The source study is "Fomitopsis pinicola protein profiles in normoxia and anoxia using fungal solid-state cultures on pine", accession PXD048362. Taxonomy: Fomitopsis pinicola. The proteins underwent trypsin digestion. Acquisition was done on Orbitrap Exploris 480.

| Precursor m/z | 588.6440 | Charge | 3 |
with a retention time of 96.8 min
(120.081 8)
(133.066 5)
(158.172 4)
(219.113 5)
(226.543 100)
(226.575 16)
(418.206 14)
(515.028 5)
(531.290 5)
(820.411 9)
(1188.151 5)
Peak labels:
418.21  y4
531.29  y5 +I
820.41  y8 +TST
219.11  b2 +FA
120.08  F immonium
Suggested sequence: FALEVVDAVTSTIGADR
Posterior probability: 90%
PTMs: none | Mass error: +0.0 ppm | Explained intensity: 23% | Bond coverage: 4 of 16 | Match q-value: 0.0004 | Protein match: NADH flavin oxidoreductase/NADH oxidase (FOMPIDRAFT_147664, S8FIH8) | Residues: 202-218 | Residues the ladder does not order: F1-A2, L3-V9, T10-T12, G14-R17